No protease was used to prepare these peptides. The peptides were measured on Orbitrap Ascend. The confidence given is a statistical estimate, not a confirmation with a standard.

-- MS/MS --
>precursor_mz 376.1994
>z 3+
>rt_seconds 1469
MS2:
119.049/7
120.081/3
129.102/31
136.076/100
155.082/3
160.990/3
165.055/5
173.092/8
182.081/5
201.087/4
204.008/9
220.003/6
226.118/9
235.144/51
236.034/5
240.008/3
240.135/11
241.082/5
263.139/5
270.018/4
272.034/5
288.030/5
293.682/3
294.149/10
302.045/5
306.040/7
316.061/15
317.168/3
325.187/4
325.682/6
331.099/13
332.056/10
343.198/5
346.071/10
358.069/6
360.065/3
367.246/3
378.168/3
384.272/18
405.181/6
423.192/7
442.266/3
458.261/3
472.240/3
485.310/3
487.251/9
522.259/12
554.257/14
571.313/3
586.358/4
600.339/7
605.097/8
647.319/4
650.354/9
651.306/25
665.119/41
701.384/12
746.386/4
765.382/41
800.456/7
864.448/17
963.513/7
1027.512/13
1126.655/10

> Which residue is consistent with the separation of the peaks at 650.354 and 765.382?
Spacing 115.028 -> aspartate (D), residue mass 115.027.

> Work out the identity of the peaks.
294.149 = y2+, 423.192 = y3+, 522.259 = y4+, 650.354 = y5+, 325.682 = y5++, 765.382 = y6+, 864.448 = y7+, 1027.512 = y8+, 263.139 = b2+, 405.181 = y3-H2O+, 458.261 = y4-CH4SO+, 586.358 = y5-CH4SO+, 293.682 = y5-CH4SO++, 317.168 = y5-NH3++, 701.384 = y6-CH4SO+, 800.456 = y7-CH4SO+, 963.513 = y8-CH4SO+, 235.144 = a2+, 343.198 = VDK internal, 378.168 = YVD internal, 442.266 = VDKV internal, 472.240 = DKVE internal, 485.310 = KVEK internal, 136.076 = imm. Y

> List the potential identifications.
VYVDKVEKM[Oxidation] 99%

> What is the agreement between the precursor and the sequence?
That is an error of +2.1 ppm, since the calculated m/z is 376.1986.